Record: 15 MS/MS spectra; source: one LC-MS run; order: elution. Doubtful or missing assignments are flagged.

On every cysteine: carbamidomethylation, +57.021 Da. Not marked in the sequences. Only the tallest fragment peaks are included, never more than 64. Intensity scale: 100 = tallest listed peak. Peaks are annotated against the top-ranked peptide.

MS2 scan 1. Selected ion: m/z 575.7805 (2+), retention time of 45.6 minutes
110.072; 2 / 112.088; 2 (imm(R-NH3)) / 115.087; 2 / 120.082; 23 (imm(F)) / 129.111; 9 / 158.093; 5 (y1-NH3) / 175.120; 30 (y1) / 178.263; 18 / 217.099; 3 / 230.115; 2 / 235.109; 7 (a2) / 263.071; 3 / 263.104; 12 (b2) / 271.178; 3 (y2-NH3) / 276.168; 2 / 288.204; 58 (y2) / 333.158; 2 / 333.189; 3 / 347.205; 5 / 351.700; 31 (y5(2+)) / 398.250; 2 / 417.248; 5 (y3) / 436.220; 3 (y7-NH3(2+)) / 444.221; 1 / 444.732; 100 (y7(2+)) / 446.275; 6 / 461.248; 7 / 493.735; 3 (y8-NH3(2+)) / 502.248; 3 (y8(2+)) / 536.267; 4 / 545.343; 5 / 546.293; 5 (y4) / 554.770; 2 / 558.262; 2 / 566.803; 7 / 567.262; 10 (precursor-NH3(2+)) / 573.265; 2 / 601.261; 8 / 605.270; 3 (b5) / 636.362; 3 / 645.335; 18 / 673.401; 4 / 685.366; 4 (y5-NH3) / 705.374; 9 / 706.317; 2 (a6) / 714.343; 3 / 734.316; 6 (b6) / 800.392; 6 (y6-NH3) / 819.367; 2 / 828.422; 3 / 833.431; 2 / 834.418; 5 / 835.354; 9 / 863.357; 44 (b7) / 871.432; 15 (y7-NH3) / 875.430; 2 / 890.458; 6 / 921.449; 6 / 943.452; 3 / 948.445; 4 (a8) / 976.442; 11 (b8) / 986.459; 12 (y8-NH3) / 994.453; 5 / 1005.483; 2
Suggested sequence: FDADREELR (prob. 98%)

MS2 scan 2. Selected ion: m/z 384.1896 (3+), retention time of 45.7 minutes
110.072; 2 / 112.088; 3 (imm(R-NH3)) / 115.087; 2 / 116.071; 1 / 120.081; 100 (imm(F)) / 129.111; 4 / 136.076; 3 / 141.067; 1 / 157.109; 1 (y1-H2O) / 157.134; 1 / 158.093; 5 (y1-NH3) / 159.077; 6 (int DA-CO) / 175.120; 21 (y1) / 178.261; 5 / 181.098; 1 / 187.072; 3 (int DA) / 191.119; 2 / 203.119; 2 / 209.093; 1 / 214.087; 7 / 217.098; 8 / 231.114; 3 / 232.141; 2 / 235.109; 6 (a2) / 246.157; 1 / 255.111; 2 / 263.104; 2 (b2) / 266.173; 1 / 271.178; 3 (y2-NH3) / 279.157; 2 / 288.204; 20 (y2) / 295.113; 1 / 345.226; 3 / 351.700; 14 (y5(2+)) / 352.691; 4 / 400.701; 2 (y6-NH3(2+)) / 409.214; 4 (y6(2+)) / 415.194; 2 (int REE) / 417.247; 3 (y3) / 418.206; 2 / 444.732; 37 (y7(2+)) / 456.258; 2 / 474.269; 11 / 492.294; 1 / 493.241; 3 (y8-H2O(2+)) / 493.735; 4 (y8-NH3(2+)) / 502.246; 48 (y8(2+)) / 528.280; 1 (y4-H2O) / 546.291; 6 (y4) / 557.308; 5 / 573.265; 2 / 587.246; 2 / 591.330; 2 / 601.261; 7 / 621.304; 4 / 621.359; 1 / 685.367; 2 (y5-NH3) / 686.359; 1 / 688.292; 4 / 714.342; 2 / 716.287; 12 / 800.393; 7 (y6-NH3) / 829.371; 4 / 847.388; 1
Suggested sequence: FDADREELR (prob. 99%)

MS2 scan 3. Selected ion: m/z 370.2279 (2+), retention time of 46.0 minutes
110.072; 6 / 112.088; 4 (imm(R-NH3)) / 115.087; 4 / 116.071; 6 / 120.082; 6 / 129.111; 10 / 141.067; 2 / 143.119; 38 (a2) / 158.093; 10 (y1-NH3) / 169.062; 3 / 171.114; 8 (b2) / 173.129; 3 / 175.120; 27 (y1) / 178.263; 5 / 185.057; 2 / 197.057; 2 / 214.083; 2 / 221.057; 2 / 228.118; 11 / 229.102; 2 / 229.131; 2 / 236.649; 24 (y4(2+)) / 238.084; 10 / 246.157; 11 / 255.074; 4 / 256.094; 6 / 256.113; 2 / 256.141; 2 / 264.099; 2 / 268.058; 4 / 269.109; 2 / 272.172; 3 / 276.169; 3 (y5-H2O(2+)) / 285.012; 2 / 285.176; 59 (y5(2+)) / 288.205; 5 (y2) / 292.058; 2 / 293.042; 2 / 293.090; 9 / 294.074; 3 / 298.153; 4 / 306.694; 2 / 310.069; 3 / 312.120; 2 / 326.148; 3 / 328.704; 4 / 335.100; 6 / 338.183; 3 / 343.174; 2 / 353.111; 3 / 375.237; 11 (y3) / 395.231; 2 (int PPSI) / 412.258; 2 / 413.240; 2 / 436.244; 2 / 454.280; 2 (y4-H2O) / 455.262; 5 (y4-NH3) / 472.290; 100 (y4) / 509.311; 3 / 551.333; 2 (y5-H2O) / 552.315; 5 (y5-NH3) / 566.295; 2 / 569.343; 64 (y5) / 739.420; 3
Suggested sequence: AVPPSIR (prob. 85%); anything else (prob. 15%)

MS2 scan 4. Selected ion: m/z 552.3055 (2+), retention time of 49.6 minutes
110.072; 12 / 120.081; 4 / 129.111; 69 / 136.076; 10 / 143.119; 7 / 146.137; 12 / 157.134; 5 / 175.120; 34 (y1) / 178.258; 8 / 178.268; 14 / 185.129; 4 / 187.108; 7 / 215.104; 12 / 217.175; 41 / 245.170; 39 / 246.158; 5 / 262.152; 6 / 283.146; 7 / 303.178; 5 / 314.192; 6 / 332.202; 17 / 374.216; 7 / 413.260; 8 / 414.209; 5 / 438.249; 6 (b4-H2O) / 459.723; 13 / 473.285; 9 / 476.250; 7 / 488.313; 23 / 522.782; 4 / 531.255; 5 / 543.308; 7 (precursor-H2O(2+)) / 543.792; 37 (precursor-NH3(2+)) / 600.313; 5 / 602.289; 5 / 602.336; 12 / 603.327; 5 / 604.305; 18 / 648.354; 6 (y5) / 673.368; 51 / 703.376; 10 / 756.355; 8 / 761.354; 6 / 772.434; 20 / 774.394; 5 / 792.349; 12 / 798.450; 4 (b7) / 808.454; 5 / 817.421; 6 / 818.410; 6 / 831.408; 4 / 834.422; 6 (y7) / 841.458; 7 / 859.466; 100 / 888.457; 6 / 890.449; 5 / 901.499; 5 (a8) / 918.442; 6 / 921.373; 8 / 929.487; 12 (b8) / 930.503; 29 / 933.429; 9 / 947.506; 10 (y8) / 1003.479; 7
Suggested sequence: RLGELQTMR (prob. 70%); anything else (prob. 30%)

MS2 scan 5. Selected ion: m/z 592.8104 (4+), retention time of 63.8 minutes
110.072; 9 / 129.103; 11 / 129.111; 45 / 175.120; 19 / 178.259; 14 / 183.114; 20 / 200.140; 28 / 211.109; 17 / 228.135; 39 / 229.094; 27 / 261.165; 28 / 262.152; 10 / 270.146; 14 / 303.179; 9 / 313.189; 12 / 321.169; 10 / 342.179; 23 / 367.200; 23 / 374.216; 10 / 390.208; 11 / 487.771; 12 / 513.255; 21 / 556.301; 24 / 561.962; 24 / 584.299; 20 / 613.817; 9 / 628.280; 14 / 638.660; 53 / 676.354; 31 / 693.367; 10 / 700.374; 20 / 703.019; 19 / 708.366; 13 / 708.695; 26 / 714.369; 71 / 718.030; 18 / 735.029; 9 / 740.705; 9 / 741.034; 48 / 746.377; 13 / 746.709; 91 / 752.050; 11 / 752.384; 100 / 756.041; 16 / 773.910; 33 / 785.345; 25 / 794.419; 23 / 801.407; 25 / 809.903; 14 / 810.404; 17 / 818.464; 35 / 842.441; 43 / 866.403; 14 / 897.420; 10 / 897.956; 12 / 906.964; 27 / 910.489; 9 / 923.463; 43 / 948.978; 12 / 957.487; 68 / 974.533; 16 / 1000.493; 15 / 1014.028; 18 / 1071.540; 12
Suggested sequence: no reliable match

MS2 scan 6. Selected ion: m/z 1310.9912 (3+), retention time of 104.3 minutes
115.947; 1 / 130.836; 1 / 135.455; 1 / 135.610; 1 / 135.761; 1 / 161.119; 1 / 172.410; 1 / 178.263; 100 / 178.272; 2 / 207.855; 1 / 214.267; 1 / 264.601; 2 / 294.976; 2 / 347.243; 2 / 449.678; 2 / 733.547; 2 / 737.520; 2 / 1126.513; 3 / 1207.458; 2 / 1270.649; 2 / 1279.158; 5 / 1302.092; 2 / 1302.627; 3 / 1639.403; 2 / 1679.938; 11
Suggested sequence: unknown

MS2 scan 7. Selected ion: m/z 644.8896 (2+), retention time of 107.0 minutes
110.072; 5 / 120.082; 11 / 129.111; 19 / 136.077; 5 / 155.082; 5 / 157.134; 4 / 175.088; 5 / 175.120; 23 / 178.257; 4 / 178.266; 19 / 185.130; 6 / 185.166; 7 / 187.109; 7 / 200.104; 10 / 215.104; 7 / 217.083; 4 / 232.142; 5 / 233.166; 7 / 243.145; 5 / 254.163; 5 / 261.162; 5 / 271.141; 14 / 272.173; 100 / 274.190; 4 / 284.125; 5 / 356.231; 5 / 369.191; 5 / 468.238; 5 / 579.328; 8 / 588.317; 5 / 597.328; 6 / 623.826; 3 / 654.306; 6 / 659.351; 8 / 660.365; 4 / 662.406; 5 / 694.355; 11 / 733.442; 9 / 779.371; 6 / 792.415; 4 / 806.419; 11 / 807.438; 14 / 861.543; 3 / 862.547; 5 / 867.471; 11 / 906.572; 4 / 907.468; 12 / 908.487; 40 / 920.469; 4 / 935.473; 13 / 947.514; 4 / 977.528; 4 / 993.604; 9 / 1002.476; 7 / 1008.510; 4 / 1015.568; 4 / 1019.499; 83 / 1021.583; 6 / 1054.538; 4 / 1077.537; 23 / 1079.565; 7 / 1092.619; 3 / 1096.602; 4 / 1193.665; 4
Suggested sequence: unknown

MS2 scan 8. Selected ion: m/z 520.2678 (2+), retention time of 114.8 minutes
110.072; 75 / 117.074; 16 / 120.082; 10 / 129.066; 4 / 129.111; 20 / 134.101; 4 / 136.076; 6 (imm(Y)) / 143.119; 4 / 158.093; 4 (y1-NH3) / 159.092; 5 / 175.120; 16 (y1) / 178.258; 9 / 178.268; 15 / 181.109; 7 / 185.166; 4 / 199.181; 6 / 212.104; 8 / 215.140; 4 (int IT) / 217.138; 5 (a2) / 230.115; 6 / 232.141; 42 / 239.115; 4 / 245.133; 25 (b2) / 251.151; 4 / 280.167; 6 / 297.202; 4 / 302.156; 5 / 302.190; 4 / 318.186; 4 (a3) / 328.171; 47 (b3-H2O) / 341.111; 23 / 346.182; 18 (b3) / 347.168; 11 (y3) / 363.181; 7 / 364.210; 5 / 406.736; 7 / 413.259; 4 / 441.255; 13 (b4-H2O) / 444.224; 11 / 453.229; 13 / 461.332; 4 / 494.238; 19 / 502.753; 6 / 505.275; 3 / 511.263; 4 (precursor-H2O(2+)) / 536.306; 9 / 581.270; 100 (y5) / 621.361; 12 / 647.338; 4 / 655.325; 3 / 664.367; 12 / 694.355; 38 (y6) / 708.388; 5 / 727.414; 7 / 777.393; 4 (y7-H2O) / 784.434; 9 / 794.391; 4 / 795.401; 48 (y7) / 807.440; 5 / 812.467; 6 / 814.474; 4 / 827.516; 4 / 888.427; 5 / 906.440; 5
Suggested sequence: MITLAYGDR (prob. 30%); MITALYGDR (prob. 15%); anything else (prob. 55%)

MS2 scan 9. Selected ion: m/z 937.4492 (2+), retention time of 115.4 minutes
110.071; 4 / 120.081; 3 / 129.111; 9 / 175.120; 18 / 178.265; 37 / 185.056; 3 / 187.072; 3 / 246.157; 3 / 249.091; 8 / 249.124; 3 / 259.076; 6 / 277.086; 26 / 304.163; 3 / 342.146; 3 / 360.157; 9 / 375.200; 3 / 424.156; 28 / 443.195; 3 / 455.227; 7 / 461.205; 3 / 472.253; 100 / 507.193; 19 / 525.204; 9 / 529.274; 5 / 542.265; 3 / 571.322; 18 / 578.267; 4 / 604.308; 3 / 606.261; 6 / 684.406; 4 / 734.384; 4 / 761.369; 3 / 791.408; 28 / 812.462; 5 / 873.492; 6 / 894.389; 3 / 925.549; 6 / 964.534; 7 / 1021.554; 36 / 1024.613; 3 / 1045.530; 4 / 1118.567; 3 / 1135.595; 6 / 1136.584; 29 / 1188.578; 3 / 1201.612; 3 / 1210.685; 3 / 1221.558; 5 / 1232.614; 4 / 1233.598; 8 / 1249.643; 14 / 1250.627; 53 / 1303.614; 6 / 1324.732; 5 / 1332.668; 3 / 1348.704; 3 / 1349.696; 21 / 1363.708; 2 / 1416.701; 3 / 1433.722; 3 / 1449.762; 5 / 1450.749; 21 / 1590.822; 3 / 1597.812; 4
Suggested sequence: no confident match

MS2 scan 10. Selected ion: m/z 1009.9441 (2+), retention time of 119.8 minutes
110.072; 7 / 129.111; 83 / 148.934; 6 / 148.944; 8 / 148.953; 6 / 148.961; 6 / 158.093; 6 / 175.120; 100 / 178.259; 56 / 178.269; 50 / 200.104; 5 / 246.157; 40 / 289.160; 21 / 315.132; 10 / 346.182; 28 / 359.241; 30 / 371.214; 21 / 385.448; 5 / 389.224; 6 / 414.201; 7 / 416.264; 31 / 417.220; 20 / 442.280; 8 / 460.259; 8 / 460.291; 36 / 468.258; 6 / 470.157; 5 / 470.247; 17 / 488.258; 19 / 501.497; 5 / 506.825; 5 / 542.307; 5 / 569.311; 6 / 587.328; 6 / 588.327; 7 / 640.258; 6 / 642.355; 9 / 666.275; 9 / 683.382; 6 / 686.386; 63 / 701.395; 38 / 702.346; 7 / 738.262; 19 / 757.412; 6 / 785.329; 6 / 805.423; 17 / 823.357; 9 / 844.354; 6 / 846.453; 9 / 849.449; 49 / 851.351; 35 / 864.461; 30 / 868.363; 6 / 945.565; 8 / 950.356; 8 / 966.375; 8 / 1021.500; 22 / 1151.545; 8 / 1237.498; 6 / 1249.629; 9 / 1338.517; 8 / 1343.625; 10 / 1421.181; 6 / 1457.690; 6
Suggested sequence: none found

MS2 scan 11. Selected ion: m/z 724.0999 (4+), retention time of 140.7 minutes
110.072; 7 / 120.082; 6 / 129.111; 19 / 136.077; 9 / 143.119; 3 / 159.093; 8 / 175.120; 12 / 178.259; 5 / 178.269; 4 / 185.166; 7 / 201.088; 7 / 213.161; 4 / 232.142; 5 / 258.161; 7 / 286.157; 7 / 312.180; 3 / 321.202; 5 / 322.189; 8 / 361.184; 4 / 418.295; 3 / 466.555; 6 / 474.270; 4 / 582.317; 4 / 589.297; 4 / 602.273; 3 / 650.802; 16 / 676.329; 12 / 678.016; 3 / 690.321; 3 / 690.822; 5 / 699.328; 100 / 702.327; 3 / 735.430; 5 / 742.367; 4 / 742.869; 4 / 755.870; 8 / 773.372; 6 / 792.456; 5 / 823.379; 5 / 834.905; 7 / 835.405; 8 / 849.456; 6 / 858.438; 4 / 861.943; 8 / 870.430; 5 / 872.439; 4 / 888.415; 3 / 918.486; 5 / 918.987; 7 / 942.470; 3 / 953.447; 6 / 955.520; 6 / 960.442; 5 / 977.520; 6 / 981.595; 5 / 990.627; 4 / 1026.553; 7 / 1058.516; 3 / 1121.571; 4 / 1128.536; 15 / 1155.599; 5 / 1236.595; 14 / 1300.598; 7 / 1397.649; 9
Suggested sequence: not identified

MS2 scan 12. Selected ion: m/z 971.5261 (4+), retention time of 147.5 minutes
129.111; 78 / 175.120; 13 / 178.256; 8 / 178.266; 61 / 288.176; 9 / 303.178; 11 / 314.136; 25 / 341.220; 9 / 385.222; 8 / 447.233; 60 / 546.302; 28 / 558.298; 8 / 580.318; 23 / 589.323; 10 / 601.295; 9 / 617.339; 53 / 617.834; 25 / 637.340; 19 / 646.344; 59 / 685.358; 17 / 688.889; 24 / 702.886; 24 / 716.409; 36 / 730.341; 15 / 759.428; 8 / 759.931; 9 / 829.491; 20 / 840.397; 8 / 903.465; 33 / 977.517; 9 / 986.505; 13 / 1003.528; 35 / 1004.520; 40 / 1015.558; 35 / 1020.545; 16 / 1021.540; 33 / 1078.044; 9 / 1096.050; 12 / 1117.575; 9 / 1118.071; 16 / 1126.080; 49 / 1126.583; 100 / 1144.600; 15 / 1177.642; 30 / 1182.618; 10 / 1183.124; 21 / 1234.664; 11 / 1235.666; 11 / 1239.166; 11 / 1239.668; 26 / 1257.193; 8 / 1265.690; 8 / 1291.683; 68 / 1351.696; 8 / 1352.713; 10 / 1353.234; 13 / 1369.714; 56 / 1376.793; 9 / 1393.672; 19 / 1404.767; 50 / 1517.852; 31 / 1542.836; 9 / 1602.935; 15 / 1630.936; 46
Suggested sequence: no confident match

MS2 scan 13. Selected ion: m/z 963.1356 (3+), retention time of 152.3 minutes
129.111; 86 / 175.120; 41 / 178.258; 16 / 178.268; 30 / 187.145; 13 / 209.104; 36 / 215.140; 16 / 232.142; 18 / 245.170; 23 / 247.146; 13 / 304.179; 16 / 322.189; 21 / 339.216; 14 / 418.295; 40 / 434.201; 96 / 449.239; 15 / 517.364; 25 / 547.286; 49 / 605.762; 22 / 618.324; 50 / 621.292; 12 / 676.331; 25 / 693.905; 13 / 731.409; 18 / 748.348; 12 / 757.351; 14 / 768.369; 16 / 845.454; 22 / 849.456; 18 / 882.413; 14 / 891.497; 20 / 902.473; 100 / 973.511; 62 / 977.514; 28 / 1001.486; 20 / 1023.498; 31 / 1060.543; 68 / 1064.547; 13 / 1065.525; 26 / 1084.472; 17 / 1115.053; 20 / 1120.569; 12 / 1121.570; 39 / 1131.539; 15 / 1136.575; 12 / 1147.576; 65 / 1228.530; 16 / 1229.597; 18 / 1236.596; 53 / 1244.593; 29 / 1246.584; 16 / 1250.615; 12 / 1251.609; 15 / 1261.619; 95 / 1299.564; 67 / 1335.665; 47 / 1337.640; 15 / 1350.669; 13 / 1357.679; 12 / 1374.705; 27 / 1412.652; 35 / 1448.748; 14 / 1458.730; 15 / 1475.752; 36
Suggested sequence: unknown

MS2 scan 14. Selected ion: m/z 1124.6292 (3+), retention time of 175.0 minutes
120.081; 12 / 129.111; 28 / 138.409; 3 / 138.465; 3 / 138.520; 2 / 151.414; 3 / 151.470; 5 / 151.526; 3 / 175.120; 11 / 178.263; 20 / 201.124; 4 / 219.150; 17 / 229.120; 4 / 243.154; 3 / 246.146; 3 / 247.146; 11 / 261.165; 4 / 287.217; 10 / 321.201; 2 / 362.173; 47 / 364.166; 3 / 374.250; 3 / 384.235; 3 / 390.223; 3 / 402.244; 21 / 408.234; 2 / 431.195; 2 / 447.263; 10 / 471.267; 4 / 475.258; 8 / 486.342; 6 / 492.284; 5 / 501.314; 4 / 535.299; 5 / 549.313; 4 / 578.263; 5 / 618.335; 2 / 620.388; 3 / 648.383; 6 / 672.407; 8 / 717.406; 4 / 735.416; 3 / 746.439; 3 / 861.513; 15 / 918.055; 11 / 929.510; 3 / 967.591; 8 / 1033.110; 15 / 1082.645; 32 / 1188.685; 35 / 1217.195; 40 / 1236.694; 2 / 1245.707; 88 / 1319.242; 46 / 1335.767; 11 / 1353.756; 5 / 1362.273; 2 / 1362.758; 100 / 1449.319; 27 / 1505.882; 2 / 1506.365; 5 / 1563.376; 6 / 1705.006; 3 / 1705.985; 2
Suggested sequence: none found

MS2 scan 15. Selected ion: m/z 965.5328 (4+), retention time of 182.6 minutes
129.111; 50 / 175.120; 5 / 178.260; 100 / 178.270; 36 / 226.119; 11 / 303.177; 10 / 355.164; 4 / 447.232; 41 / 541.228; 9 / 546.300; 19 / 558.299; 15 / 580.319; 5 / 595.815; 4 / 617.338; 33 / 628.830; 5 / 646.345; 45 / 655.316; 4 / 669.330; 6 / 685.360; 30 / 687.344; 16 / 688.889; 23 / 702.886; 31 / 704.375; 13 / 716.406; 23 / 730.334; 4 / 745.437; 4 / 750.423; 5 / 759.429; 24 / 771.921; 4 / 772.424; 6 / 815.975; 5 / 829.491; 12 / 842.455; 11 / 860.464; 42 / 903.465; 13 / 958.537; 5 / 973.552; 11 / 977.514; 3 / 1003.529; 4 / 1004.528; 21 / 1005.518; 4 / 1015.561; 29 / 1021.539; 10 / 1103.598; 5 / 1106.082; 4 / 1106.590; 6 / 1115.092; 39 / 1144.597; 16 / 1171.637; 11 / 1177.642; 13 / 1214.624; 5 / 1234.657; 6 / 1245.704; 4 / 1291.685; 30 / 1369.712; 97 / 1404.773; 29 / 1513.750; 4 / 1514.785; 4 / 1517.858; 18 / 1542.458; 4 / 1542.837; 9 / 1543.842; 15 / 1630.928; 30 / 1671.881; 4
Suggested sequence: no confident match

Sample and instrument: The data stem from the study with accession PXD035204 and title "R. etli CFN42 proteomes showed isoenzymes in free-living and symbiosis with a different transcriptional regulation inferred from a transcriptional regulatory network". The sample was prepared from Rhizobium etli CFN 42. Experimental condition: strain: CFN42; material: bacteroids from root nodules; setting: symbiosis with Phaseolus vulgaris; time: 18 days post-inoculation. Peptides were produced with trypsin as the protease. Tandem mass spectra were obtained on LTQ by means of HCD fragmentation.